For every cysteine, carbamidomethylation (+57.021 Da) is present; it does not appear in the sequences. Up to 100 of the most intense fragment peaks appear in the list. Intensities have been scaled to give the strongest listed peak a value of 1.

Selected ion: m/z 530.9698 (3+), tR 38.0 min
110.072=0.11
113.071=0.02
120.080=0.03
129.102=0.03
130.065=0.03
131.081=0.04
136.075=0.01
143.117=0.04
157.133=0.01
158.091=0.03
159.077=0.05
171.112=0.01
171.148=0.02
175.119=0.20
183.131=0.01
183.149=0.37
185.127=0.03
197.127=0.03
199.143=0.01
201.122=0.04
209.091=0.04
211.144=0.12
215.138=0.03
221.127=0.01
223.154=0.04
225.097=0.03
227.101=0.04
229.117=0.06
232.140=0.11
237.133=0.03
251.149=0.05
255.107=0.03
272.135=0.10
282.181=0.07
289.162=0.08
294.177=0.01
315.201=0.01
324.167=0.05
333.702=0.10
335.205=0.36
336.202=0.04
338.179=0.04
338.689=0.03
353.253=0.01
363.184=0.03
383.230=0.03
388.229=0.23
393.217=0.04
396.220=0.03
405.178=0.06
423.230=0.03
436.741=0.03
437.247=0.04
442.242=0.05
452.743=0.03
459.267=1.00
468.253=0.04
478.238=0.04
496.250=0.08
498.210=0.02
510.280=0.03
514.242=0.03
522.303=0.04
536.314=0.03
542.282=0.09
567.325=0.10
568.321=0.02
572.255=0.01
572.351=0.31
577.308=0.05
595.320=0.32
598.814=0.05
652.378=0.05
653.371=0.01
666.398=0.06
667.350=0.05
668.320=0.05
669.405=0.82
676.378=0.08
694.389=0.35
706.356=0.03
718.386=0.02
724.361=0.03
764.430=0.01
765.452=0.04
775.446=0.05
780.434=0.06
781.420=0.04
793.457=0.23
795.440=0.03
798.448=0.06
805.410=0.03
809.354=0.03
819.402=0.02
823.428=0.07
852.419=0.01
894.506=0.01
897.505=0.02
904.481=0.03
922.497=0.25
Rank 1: GTLSHVVVEPIAVNR, 0.99
Mods: none | Formula: C70H119N21O21 | Monoisotopic mass: 1589.8889 Da | Error: -0.9 ppm | Explained intensity: 81% | Backbone bonds with an ion: 11 of 14 | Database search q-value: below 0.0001 | Protein match: Large ribosomal subunit protein uL6 (rplF, Q0RRQ6) | Residues: 31-45 | Measured neutral mass: 1589.888 Da | Order not fixed by the main ion series: G1-T2, L3-H5
Annotation: y1 at 175.119, y2 at 289.162, y3 at 388.229, y4 at 459.267, y5 at 572.351, y6 at 669.405, y6²⁺ at 335.205, y7 at 798.448, b2 at 159.077, b5 at 496.250, b6 at 595.320, b7 at 694.389, b8 at 793.457, b9 at 922.497, b10²⁺ at 510.280, y1-NH3 at 158.091, y2-NH3 at 272.135, y4-NH3 at 442.242, y6-NH3 at 652.378, y7-H2O at 780.434, y7-NH3 at 781.420, b5-H2O at 478.238, b6-H2O at 577.308, b7-H2O at 676.378, b7-H2O²⁺ at 338.689, b8-H2O at 775.446, b9-H2O at 904.481, b9-H2O²⁺ at 452.743, a2 at 131.081, a5 at 468.253, a6 at 567.325, a7 at 666.398, a9 at 894.506, int AV-CO at 143.117, int IA-CO at 157.133, int AV at 171.112, int VV-CO at 171.148, int PI-CO at 183.149, int IA at 185.127, int TL-H2O at 197.127, int VV at 199.143, int LS at 201.122, int EP-H2O at 209.091, int PI at 211.144, int TL at 215.138, int SH at 225.097, int EP at 227.101, int VE at 229.117, int HV at 237.133, int PIA at 282.181, int SHV at 324.167, int HVV at 336.202, int LSHV at 437.247, immonium H at 110.072

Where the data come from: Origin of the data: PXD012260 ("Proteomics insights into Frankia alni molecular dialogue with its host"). Sample: Frankia alni ACN14a. Sample details: strain: ACN14a. Protease for the digest: trypsin. The instrument was Q Exactive.